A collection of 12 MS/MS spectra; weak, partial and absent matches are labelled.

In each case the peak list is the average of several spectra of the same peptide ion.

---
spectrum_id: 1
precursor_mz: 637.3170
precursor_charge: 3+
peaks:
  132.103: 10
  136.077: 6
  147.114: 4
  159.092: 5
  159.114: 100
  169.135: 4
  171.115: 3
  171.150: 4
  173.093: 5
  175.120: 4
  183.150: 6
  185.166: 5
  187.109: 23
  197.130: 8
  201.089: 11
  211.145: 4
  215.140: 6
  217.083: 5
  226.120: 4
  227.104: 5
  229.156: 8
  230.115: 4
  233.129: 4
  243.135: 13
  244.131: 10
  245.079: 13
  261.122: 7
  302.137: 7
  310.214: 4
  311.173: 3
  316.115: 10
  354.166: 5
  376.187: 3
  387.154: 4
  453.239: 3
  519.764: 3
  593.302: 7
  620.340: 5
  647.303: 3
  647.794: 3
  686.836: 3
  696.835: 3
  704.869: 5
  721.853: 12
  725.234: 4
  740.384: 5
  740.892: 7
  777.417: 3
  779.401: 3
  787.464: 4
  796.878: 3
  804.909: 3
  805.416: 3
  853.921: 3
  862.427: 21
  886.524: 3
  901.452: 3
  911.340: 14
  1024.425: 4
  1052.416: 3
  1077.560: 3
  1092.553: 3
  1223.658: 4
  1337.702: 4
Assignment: SVDEAANSDIVDKLVAEL and a sodium ion in place of a proton (+21.982 Da), position not fixed by the fragments, 99%
Peaks accounted for:
y1: 132.103
y3: 354.166
y4: 453.239
y11: 1223.658
y12: 1337.702
y13^2: 704.869
y15^2: 804.909
y16^2: 862.427
b2: 187.109
b3: 302.137
y16-NH3^2: 853.921
b16-H2O^2: 805.416
a2: 159.114
int VA: 171.115
int EA-CO: 173.093
int EA: 201.089
int DE-CO: 217.083
int DK: 244.131
int DE: 245.079
int DEA: 316.115
int DEAA: 387.154

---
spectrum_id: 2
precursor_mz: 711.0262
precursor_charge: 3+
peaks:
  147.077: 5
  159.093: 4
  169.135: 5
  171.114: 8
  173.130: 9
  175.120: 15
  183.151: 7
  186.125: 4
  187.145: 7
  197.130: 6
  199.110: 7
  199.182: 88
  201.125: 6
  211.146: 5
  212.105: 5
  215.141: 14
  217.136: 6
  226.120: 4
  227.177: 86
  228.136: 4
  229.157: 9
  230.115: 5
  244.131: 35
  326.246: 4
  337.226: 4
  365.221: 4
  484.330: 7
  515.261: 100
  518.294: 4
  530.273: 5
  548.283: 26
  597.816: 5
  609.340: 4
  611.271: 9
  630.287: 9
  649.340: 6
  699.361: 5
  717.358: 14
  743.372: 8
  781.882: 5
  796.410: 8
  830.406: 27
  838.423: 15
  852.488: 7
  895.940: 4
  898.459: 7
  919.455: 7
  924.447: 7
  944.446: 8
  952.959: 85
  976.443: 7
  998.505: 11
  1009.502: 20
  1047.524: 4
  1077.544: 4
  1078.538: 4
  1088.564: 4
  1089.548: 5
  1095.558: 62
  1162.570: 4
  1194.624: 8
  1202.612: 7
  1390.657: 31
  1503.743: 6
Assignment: ILGGDLEPTLGNVSLDPNER + a sodium ion in place of a proton (+21.982 Da) (site open), 99%
Peaks accounted for:
y1: 175.120
y4: 515.261
y5: 630.287
y6: 743.372
y7: 830.406
y14^2: 781.882
y15^2: 838.423
y16^2: 895.940
y17^2: 924.447
y18^2: 952.959
y19^2: 1009.502
b2: 227.177
b11: 1088.564
b12: 1202.612
y18-NH3^2: 944.446
a2: 199.182
int LG: 171.114
int SL-CO: 173.130
int TL-CO: 187.145
int TL-H2O: 197.130
int PT: 199.110
int SL: 201.125
int PN: 212.105
int TL: 215.141
int LGG: 228.136

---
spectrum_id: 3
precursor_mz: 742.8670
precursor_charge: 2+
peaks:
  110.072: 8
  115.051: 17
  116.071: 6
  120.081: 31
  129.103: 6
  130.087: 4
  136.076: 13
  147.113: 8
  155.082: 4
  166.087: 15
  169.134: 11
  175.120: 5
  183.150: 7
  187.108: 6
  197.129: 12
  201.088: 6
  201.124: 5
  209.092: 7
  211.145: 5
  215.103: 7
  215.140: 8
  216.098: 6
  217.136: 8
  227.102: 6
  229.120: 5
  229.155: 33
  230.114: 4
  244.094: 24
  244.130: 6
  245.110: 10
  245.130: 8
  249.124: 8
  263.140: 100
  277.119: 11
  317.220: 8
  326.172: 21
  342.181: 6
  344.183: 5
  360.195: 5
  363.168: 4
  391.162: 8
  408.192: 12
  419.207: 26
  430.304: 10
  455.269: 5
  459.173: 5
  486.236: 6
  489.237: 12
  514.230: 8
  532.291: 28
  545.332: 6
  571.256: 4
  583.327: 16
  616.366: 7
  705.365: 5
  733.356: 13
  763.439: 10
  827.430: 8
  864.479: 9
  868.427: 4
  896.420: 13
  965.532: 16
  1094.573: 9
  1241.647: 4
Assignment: [+43.0058]-AEFETTFADLGLK, 99%
Peaks accounted for:
y1: 147.113
y3: 317.220
y4: 430.304
y5: 545.332
y6: 616.366
y7: 763.439
y8: 864.479
y9: 965.532
y10: 1094.573
y11: 1241.647
b1: 115.051
b2: 244.094
b3: 391.162
y1-H2O: 129.103
y1-NH3: 130.087
a2: 216.098
a3: 363.168
immonium F: 120.081

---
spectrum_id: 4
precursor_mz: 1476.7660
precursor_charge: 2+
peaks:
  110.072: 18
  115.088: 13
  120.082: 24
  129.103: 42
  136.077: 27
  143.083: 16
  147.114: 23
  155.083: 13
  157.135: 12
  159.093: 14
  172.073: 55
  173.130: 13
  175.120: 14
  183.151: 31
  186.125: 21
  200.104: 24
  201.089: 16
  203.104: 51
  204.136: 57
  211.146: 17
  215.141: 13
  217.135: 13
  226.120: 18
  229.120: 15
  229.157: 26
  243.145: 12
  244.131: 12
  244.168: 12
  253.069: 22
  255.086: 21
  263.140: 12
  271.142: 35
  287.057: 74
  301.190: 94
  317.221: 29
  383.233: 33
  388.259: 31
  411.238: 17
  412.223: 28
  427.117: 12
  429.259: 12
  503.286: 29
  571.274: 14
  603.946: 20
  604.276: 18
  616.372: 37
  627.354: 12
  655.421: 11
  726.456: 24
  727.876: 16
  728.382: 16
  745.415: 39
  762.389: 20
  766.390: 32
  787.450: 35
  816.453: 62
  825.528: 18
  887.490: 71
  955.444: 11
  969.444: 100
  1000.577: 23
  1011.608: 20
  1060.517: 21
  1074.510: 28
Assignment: AQASTHGIGKFADVAC[+57.0215]AGPLLAAELDALGK, 90%
Peaks accounted for:
y1: 147.114
y2: 204.136
y3: 317.221
y4: 388.259
y5: 503.286
y6: 616.372
y7: 745.415
y8: 816.453
y9: 887.490
y10: 1000.577
b2: 200.104
b3: 271.142
b8: 766.390
b15^2: 727.876
y1-H2O: 129.103
y2-H2O: 186.125
y7-NH3: 728.382
a3: 243.145
int AGP: 226.120
immonium H: 110.072
immonium F: 120.082

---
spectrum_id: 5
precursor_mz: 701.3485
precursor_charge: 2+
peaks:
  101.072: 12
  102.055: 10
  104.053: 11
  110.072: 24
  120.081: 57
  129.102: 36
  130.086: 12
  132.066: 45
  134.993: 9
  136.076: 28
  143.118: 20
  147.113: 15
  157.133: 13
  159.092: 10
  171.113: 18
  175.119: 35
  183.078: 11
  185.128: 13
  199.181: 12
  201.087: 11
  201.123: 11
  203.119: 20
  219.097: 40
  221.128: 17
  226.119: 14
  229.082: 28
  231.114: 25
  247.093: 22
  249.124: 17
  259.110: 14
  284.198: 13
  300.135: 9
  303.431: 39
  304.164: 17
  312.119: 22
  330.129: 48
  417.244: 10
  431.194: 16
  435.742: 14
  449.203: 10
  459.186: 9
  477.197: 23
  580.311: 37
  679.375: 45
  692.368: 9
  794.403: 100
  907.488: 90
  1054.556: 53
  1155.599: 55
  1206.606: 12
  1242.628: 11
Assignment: [+58.0055]-TSTFLDVYIER, 99%
Peaks accounted for:
y1: 175.119
y2: 304.164
y3: 417.244
y4: 580.311
y5: 679.375
y6: 794.403
y7: 907.488
y8: 1054.556
y9: 1155.599
y10: 1242.628
b2: 247.093
b2-H2O: 229.082
b3-H2O: 330.129
b4-H2O: 477.197
a1: 132.066
a2: 219.097
int TF-CO: 221.128
int TF-H2O: 231.114
int TF: 249.124
immonium E: 102.055
immonium F: 120.081
immonium Y: 136.076

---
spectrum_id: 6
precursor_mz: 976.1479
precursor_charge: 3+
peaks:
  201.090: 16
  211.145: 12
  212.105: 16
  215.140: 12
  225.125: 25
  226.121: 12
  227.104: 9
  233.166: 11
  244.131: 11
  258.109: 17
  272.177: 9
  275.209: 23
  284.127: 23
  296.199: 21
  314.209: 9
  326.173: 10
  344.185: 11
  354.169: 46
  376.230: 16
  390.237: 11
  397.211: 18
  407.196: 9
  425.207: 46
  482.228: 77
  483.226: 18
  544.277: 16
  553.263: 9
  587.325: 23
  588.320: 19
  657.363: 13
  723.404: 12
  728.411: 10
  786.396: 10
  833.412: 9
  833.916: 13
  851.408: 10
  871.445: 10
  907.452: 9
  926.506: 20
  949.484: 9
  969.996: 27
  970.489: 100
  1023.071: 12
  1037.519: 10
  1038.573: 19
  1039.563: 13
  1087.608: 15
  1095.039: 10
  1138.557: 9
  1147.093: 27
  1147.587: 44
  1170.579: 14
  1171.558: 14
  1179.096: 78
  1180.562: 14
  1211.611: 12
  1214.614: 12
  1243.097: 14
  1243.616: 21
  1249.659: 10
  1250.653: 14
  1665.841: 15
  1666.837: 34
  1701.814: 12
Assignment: QIEAGAPADLFISADQKWM[+15.9949]DYAVDKK, 80%; else QIEAGAPADLFISADQKW[+15.9949]MDYAVDKK, 10%
Localization is not certain.
Peaks accounted for (top candidate):
y2: 275.209
y3: 390.237
y6: 723.404
y9: 1171.558
y15^2: 907.452
y17^2: 1037.519
y18^2: 1095.039
y20^2: 1179.096
y21^2: 1214.614
y22^2: 1243.097
y20-CH4SO^2: 1147.093
y20-NH3^2: 1170.579
b2-NH3: 225.125
b3-NH3: 354.169
b4-NH3: 425.207
b5-NH3: 482.228
b6-NH3: 553.263
b10-NH3: 949.484
parent-NH3^3: 970.489
int EA: 201.090
int GAP: 226.121
int DK: 244.131
int EAG: 258.109
int PAD: 284.127
int PADL: 397.211
int PADLF: 544.277
int PADLFI: 657.363
b5-NH3 iso1: 483.226
y20-CH4SO^2 iso1: 1147.587
y22^2 iso1: 1243.616

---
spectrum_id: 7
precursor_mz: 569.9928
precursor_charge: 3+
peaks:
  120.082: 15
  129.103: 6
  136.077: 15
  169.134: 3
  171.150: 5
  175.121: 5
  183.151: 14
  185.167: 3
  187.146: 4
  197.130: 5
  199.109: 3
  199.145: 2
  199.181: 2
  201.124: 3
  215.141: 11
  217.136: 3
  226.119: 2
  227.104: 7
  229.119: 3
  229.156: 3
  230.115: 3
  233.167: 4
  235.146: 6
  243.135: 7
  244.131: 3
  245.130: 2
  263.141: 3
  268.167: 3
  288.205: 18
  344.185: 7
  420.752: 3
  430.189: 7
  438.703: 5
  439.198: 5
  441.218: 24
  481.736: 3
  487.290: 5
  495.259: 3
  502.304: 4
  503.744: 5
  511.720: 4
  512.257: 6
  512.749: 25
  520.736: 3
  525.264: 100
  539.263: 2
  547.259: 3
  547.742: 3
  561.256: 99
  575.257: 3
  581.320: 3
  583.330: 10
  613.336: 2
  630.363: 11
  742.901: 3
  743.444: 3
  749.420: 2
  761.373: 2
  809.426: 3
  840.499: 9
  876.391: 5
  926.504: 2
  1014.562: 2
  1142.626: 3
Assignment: EILPIGASSPIQVDIR, 90%
Peaks accounted for:
y1: 175.121
y2: 288.205
y4: 502.304
y5: 630.363
y6: 743.444
y7: 840.499
y7^2: 420.752
y9: 1014.562
y11: 1142.626
b2: 243.135
y5-NH3: 613.336
a2: 215.141

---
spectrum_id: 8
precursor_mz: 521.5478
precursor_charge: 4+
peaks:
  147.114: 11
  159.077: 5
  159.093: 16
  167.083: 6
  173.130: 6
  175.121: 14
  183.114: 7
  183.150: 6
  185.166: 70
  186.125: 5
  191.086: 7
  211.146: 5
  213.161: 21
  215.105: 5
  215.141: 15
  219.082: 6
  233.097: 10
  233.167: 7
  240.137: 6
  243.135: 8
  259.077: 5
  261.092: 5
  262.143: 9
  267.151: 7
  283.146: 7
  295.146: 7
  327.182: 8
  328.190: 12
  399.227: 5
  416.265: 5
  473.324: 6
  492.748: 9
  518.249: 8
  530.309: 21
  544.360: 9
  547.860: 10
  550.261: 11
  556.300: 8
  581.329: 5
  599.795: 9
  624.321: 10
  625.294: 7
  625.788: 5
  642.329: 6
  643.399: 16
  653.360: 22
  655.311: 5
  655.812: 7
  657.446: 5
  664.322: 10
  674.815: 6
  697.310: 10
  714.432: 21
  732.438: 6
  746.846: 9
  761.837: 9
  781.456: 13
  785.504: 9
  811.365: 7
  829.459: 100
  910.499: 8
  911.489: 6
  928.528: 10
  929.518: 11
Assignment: M[+15.9949]NKQPSSLSPLVQLAGIRK, 90%
Peaks accounted for:
y1: 147.114
y4: 473.324
y5: 544.360
y6: 657.446
y7: 785.504
y10^2: 547.860
b4: 518.249

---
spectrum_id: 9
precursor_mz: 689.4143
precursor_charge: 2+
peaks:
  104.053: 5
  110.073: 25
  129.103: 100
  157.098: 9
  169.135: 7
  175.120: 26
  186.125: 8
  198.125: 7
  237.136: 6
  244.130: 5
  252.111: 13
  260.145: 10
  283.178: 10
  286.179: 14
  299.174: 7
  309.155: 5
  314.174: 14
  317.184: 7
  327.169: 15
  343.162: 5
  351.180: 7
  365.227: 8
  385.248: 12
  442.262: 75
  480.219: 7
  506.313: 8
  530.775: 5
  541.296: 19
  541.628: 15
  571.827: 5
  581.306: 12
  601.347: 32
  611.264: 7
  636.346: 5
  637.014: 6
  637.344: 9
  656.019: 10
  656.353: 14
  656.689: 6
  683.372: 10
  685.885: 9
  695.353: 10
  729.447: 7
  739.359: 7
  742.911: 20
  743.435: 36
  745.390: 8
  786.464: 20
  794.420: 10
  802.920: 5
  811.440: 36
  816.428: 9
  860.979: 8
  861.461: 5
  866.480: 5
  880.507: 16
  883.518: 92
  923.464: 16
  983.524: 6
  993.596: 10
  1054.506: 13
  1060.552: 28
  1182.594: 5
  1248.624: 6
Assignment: TALVIHPTLKER, 90%
Peaks accounted for:
y1: 175.120
y7: 880.507
y8: 993.596
b3: 286.179
b4: 385.248
immonium H: 110.073

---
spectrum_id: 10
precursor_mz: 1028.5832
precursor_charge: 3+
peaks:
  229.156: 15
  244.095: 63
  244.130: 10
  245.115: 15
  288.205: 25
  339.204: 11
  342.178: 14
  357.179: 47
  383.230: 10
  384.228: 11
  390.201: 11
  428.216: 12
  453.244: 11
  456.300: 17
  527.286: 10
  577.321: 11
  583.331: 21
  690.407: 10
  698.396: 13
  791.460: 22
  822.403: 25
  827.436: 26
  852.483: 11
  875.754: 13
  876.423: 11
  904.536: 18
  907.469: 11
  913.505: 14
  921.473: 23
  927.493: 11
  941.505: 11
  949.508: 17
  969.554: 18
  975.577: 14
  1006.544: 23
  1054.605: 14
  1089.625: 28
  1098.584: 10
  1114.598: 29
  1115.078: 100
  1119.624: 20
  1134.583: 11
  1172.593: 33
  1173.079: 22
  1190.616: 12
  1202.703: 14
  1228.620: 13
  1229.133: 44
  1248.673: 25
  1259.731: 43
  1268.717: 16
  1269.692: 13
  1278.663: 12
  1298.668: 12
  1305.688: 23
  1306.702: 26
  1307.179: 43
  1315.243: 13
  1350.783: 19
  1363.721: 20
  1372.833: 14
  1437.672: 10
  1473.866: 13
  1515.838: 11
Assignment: LNGVAGPAFQVIKDSLTLGLNALTLTDITK, 90%
Peaks accounted for:
y5: 577.321
y6: 690.407
y7: 791.460
y8: 904.536
y9: 975.577
y10: 1089.625
y11: 1202.703
y12: 1259.731
y13: 1372.833
y14: 1473.866
y25^2: 1315.243
y26^2: 1350.783
b4: 384.228
b9: 827.436
int NGVA: 342.178

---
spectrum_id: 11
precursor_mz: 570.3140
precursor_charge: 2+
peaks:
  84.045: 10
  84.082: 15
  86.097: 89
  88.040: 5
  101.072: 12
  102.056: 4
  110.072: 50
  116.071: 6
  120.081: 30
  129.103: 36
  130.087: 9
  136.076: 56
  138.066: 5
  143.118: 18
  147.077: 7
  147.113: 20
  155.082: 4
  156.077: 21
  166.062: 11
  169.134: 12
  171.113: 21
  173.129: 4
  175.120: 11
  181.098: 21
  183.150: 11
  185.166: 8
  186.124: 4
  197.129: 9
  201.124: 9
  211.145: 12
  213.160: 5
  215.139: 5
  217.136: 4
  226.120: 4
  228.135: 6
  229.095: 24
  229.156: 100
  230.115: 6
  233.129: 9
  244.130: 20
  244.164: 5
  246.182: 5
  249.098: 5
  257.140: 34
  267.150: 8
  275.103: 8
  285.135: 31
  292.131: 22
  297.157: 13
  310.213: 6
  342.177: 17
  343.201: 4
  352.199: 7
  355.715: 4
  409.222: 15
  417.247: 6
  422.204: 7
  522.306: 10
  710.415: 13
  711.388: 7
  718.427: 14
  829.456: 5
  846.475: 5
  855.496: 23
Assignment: HFPILDGNVK, 90%
Peaks accounted for:
y1: 147.113
y2: 246.182
y4: 417.247
y8: 855.496
b2: 285.135
y1-H2O: 129.103
y1-NH3: 130.087
y2-NH3: 229.156
y3-NH3: 343.201
a2: 257.140
int PI-CO: 183.150
int PI: 211.145
immonium K-NH3: 84.082
immonium L/I: 86.097
immonium D: 88.040
immonium H: 110.072
immonium F: 120.081

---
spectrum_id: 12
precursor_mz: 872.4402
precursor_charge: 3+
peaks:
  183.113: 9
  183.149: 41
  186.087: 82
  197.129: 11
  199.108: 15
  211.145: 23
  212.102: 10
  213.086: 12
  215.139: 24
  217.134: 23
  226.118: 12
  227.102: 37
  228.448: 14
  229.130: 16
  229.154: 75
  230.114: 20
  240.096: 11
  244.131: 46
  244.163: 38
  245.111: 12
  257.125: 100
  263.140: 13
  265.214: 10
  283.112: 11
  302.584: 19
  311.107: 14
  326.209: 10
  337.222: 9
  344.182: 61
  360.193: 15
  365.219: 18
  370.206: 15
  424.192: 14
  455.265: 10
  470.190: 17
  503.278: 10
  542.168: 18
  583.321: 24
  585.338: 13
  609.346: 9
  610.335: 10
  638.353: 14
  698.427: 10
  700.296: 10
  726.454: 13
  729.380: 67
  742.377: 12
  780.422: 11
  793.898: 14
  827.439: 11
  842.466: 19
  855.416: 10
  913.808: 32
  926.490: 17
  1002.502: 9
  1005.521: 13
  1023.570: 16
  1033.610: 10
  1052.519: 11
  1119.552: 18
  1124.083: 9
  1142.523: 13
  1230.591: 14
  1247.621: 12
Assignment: M[+15.9949]YLFESLNQLIQNYLPEDQIK, 99%
Peaks accounted for:
y4: 503.278
y6: 729.380
y7: 842.466
y8: 1005.521
y9: 1119.552
y10: 1247.621
b2: 311.107
b3: 424.192
b5: 700.296
b9: 1142.523
y10-NH3: 1230.591
b3-CH4SO: 360.193
a2: 283.112

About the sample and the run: The sample under study is from Escherichia coli. These are HCD spectra.